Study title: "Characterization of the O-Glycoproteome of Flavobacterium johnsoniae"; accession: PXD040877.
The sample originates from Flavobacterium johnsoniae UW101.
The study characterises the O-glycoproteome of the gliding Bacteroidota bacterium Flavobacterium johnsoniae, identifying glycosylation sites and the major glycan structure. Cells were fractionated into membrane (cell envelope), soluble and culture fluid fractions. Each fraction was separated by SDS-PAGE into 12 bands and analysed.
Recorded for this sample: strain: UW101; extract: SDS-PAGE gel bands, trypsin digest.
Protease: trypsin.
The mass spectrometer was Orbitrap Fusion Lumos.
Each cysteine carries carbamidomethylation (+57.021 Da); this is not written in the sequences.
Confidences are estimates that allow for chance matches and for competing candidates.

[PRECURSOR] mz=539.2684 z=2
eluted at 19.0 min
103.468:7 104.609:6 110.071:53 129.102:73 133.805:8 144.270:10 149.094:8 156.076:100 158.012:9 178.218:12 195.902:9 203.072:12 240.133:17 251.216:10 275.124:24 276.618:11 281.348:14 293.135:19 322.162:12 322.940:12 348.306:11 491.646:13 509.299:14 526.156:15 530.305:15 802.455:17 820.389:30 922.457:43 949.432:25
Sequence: KEGEEVLHH
Certainty: 0.99
Alternatives: none
Modified residues: none | Chemical formula: C46H72N14O16 | Matched intensity: 51% | Cleavages seen: 4 of 8 | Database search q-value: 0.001 | From protein: Cytochrome-c oxidase (Fjoh_1641, A5FJE4) | Residues: 592-600 | Species: Flavobacterium johnsoniae | Neutral mass: 1076.522 Da | Termini: one end was not made by the enzyme | Order taken from the database: G3-L7
Annotation:
110.071  immonium H
156.076  y1
240.133  b2-H2O
275.124  y2-H2O
293.135  y2
820.389  y7
922.457  b8
949.432  y8